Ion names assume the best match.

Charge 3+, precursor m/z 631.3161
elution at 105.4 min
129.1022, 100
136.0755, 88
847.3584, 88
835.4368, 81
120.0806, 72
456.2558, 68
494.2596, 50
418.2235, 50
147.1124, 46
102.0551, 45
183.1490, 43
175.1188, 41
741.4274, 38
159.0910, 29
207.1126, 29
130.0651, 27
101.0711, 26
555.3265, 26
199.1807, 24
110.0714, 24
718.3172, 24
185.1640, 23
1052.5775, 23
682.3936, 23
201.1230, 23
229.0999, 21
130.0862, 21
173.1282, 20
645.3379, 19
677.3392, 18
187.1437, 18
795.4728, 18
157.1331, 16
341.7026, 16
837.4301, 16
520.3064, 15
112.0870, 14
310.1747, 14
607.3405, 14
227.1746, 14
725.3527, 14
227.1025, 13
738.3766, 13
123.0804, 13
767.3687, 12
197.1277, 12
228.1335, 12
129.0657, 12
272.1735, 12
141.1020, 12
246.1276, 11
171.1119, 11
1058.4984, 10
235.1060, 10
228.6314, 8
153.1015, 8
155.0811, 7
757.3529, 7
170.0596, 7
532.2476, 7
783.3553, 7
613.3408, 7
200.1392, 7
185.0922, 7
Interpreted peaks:
129.1022 y1-H2O
136.0755 imm. Y
847.3584 b7
835.4368 y7
494.2596 y4
418.2235 y7(2+)
147.1124 y1
102.0551 imm. E
718.3172 b6
130.0862 y1-NH3
112.0870 imm. R-NH3
310.1747 y2
607.3405 y5
738.3766 y6
532.2476 b4
783.3553 b7-CH4SO
Match: RLM(+15.99)DGEEPLPMLPSYK (secure, 99%)
Chemical formula: C83H134N20O26S2 | Calculated mass: 1890.9220 Da | Precursor mass error: +2.4 ppm | Bond coverage: 9 of 15 | Residues whose order the peaks leave open: R1-D4, G5-E6, P8-L9, P13-S14

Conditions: Sample from Homo sapiens. Experimental condition: strain: primary erythroid progenitor (CFU-E) cells; material: whole cell lysate; clinical group: healthy donor; treatment: unstimulated, growth factor deprived; method: label-free LC-MS/MS, Q Exactive. Enzyme: trypsin. Which fragmentation method? HCD.